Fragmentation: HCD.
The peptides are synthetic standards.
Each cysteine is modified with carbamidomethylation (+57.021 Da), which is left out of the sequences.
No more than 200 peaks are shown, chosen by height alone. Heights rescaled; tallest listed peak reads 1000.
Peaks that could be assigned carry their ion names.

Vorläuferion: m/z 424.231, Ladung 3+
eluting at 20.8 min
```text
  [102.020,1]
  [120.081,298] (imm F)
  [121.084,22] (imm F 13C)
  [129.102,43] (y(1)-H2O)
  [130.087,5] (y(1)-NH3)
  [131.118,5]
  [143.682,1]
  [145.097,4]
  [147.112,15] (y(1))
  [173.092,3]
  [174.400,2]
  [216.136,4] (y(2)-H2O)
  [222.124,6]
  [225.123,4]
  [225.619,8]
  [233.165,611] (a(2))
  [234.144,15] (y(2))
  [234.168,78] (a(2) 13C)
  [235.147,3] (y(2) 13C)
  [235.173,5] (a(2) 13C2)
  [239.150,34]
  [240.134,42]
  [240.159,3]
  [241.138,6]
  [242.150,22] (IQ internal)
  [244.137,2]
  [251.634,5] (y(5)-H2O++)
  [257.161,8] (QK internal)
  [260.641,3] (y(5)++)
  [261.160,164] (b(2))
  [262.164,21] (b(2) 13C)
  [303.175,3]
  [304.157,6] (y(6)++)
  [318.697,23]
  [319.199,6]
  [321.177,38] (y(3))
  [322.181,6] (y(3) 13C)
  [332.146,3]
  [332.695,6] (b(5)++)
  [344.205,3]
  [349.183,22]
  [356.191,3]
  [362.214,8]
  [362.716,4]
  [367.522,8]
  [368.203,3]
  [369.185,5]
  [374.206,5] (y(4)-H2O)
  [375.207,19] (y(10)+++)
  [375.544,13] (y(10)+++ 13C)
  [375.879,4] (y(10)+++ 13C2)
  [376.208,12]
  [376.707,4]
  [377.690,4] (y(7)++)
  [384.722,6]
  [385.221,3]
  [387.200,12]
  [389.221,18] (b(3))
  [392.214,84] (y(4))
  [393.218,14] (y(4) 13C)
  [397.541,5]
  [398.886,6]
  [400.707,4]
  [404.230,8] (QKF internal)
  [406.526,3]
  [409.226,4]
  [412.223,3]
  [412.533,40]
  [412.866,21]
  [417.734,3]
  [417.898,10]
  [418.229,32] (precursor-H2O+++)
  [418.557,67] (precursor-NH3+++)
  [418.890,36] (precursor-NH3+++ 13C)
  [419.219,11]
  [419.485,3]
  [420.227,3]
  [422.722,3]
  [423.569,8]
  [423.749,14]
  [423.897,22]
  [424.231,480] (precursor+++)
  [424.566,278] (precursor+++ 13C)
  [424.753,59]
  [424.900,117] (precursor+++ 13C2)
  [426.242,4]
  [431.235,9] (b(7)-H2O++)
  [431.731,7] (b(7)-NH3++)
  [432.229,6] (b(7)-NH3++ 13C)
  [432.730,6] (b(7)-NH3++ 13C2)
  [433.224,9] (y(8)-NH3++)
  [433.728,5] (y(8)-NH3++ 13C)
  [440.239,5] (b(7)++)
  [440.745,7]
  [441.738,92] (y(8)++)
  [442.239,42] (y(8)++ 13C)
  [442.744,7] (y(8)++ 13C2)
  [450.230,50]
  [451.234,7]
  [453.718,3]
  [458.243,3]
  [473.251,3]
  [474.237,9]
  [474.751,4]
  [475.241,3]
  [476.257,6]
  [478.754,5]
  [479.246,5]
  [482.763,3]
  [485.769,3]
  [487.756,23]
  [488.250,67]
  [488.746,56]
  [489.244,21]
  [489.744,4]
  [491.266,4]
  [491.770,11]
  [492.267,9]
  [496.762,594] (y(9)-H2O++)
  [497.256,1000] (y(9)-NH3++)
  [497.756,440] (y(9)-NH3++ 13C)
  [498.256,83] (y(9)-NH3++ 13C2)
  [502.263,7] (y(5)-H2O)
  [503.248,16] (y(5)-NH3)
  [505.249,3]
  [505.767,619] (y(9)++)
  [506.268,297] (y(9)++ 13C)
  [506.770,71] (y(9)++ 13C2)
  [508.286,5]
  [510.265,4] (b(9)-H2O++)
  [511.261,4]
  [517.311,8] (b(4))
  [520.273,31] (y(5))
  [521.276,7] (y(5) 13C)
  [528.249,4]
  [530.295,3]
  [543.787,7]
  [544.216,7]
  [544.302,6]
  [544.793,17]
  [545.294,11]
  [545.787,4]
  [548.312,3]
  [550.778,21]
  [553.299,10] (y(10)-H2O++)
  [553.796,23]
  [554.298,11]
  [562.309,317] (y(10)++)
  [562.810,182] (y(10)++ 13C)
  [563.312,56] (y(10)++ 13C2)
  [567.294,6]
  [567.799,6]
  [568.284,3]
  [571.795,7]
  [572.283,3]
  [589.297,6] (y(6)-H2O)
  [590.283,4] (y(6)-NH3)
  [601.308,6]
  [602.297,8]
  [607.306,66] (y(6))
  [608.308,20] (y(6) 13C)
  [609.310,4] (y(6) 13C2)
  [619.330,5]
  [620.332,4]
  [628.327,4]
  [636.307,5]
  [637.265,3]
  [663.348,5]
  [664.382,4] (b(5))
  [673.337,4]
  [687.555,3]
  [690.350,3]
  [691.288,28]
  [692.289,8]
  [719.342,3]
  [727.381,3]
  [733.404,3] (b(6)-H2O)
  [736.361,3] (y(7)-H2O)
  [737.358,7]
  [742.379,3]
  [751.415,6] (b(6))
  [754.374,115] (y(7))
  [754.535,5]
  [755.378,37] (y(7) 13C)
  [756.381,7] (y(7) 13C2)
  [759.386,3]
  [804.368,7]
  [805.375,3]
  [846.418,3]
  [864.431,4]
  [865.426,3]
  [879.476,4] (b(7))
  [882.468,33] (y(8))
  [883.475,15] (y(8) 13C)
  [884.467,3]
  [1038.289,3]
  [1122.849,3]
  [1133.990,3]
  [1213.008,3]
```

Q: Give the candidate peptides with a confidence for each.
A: FIQKFSQASSK
Chance of being right: 99%